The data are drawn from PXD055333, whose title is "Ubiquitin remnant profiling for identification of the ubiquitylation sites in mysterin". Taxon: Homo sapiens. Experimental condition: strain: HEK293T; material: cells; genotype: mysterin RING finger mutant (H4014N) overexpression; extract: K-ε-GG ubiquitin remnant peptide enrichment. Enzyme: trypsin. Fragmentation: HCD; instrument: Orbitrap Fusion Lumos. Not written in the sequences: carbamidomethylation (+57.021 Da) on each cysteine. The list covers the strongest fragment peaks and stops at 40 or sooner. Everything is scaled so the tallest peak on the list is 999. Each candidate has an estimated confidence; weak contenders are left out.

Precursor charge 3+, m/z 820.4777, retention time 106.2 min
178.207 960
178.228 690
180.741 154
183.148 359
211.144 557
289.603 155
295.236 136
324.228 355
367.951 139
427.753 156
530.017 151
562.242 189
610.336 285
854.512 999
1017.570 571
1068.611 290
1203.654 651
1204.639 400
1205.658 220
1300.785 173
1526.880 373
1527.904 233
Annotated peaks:
ion	m/z
y(7)+	854.512
y(7)++	427.753
y(8)+	1017.570
y(9)+	1203.654
y(12)+	1526.880
y(17)++	1068.611
b(2)+	211.144
b(3)+	324.228
a(2)+	183.148
Potential peptides:
1. PLLPVGNK(gg)PLIWYPLNLLER (prob. 90%)
Chemical formula: C118H187N29O28
Precursor mass error: +0.5 ppm
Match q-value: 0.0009
From protein: Translation initiation factor eIF2B subunit gamma (EIF2B3, Q9NR50)
Protein's organism: Homo sapiens
Precursor neutral mass: 2458.411 Da
Stretches of unproven order: P1-L2, P4-K8, P9-I11, P14-R20